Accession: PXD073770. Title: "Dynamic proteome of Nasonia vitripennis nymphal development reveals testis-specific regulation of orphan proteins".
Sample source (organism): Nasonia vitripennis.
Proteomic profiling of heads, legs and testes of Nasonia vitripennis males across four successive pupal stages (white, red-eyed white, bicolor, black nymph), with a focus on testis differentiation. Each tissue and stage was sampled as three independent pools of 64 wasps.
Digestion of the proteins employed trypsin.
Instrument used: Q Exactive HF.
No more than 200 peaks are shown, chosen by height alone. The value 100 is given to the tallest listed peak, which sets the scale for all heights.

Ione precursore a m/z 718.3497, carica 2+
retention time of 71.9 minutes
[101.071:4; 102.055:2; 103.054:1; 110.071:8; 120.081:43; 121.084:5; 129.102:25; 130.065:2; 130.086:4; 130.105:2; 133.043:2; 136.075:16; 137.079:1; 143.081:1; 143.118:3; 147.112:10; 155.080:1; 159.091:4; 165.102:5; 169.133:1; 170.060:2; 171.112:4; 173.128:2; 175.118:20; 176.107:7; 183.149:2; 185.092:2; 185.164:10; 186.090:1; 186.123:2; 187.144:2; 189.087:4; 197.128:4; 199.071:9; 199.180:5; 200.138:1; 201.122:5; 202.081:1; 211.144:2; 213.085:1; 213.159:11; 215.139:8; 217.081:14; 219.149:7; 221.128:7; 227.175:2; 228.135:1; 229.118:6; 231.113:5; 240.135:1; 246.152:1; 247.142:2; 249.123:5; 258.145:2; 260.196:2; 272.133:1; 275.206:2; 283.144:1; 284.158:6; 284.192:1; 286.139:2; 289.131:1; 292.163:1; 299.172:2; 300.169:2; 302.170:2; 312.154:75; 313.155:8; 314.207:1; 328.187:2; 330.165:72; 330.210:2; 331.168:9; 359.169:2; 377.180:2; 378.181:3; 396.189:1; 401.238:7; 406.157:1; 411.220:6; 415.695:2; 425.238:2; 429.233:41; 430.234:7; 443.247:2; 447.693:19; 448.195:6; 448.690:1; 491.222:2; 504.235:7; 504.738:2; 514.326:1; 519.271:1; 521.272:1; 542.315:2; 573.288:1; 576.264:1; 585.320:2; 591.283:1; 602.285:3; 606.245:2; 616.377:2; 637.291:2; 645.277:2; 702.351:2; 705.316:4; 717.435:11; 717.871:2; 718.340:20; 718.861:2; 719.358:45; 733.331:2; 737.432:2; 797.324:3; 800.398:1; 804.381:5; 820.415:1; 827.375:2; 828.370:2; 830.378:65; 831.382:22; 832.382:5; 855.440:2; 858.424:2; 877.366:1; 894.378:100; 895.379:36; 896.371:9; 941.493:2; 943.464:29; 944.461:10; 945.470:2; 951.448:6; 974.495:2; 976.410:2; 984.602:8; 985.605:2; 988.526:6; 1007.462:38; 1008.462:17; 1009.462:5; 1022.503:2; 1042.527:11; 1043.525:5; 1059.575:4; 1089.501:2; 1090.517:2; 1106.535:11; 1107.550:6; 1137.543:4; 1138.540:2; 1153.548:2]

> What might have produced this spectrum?
DTLVLPC[Carbamidomethyl]LM[Oxidation]SDR
Reliability: 99%

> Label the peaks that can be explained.
894.378 y7, 312.154 b3-H2O, 330.165 b3, 830.378 y7-CH4SO, 429.233 b4, 1007.462 y8, 895.379 y7 M+1, 943.464 y8-CH4SO, 831.382 y7-CH4SO M+1, 175.118 y1, 447.693 y7²⁺, 1008.462 y8 M+1, 217.081 b2, 213.159 int LV, 1106.535 y9, 1042.527 y9-CH4SO, 944.461 y8-CH4SO M+1, 185.164 int LV-CO, 199.071 b2-H2O, 331.168 b3 M+1, 313.155 b3-H2O M+1, 215.139 int TL, 504.235 y8²⁺, 401.238 a4, 430.234 b4 M+1, 448.195 y7²⁺ M+1, 411.220 b4-H2O, 832.382 y7-CH4SO M+2, 1009.462 y8 M+2, 1043.525 y9-CH4SO M+1, 189.087 a2, 197.128 int TL-H2O, 797.324 y6, 302.170 a3, 637.291 y5, 377.180 y3, 504.738 y8²⁺ M+1, 187.144 int TL-CO, 183.149 int LP-CO, 945.470 y8-CH4SO M+2, 211.144 int LP, 542.315 b5, 133.043 imm. C(cam), 415.695 y7-CH4SO²⁺, 733.331 y6-CH4SO, 359.169 y3-H2O, 1089.501 y9-NH3, 314.207 int TLV, 272.133 y2-H2O